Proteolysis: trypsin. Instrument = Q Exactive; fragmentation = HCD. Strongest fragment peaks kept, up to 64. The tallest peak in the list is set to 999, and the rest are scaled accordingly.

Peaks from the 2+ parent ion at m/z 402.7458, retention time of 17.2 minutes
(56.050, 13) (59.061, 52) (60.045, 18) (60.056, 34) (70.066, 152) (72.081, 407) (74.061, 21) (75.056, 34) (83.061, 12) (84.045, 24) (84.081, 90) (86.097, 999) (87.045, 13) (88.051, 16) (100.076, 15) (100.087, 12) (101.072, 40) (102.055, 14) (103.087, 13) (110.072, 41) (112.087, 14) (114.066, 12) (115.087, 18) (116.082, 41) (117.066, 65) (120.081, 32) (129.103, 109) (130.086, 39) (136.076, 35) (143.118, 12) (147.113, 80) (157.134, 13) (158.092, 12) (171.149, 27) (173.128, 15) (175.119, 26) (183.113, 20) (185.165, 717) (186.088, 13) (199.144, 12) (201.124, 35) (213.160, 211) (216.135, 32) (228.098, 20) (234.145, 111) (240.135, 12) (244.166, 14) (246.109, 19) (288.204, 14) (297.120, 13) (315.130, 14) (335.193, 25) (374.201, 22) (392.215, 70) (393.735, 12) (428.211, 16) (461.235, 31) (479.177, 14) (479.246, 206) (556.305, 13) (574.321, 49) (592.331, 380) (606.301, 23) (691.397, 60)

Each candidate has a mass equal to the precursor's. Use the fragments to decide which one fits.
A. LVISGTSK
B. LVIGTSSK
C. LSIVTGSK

Choose A, LVISGTSK. Matched ions (b and y): 8 for A, 6 for B and 5 for C.

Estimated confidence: 99%
Peak annotations:
60.045	S immonium
72.081	V immonium
74.061	T immonium
84.081	K-NH3 immonium
86.097	L/I immonium
129.103	y1-H2O
130.086	y1-NH3
147.113	y1
173.128	internal IS-CO
183.113	internal IS-H2O
185.165	a2
201.124	internal IS
213.160	b2
216.135	y2-H2O
228.098	internal SGT-H2O
234.145	y2
246.109	internal SGT
335.193	y3
374.201	y4-H2O
392.215	y4
461.235	y5-H2O
479.246	y5
574.321	y6-H2O
592.331	y6
691.397	y7